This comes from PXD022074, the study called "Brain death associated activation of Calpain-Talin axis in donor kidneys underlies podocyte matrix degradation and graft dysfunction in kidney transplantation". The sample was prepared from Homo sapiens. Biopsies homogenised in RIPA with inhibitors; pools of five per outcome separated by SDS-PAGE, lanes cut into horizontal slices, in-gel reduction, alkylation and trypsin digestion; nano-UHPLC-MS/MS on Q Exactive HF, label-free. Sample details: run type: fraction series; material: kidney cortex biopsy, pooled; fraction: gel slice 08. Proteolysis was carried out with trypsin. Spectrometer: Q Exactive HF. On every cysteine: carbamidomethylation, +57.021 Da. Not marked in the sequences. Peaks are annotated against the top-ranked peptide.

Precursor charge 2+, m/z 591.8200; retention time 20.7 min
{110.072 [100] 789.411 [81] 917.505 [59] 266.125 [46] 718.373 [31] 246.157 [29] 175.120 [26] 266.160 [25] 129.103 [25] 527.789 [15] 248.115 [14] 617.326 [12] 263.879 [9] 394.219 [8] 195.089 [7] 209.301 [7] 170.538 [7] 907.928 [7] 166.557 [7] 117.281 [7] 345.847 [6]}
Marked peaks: 175.12 is y1 | 246.16 is y2 | 617.33 is y5 | 718.37 is y6 | 789.41 is y7 | 917.51 is y8 | 527.79 is y9^2+ | 266.13 is b3 | 394.22 is b4 | 248.12 is b3-H2O | 195.09 is internal GH | 266.16 is internal HK | 110.07 is imm. H
Matches:
1. AGHKATLEEAR - fairly confident
Chemical formula: C49H83N17O17 | Error: +8.6 ppm | Bond coverage: 7 of 10 | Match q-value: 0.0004 | Protein: Puromycin-sensitive aminopeptidase (NPEPPS, P55786) | Protein positions: 716-726 | Organism: Homo sapiens | Order not shown by the fragments: A1-G2, L7-E9